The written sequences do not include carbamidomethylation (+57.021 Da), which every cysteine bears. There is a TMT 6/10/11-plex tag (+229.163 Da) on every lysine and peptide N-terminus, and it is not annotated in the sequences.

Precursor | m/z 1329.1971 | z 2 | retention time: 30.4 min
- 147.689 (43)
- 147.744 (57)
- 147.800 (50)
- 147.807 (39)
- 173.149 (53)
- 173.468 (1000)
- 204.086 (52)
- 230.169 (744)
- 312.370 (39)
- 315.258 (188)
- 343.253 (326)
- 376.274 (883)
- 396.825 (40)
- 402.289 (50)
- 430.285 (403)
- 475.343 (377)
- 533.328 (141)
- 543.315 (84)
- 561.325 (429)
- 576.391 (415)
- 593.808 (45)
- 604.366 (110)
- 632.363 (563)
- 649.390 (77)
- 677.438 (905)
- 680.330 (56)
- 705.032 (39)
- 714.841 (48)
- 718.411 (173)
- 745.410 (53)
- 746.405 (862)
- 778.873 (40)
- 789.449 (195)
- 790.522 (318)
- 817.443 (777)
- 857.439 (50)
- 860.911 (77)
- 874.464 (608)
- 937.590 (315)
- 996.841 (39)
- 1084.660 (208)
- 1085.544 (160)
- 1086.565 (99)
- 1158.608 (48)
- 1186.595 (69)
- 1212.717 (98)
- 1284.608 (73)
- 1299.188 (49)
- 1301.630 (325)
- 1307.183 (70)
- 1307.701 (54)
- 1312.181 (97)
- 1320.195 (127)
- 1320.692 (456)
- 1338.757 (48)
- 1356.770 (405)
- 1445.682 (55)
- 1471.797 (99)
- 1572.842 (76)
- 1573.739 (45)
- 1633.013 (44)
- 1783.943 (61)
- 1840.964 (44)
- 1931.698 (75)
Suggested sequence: LSMANAGPNTN[Deamidated]GSQFFITTVK [near certain, 99%]
Modifications: deamidation on N11 | Chemical formula: C112[13C]8H191N27[15N]2O36S | Calculated monoisotopic mass: 2656.3936 Da | Backbone bonds with an ion: 18 of 20 | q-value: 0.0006 | Protein: Peptidyl-prolyl cis-trans isomerase (CTHT_0055370, G0SBZ8) | Residues: 159-179 | Measured neutral mass: 2656.380 Da
Assigned peaks: 376.274: y1, 475.343: y2, 576.391: y3, 677.438: y4, 790.522: y5, 937.590: y6, 1084.660: y7, 1212.717: y8, 1356.770: y10, 1471.797: y11, 1572.842: y12, 1783.943: y14, 1840.964: y15, 343.253: b1, 430.285: b2, 561.325: b3, 632.363: b4, 746.405: b5, 817.443: b6, 874.464: b7, 1301.630: b11, 1445.682: b13, 1573.739: b14, 1338.757: y10-H2O, 543.315: b3-H2O, 857.439: b7-NH3, 1284.608: b11-NH3, 315.258: a1, 402.289: a2, 533.328: a3, 604.366: a4, 718.411: a5, 789.449: a6, 1320.195: prec-H2O^2, 1320.692: prec-NH3^2, 230.169: cleaved tag

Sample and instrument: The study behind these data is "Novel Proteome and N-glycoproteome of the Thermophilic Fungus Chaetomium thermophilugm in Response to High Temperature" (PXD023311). Organism of origin: Thermochaetoides thermophila. Sample conditions: strain: CGMCC 3.17990; material: mycelium; medium: CCM medium; time: 3 days growth; temperature: 30, 50 and 55 °C mixed in one TMT set; fraction: 1. The peptides come from proteins digested with trypsin. How were the spectra acquired? On Q Exactive Plus, using HCD.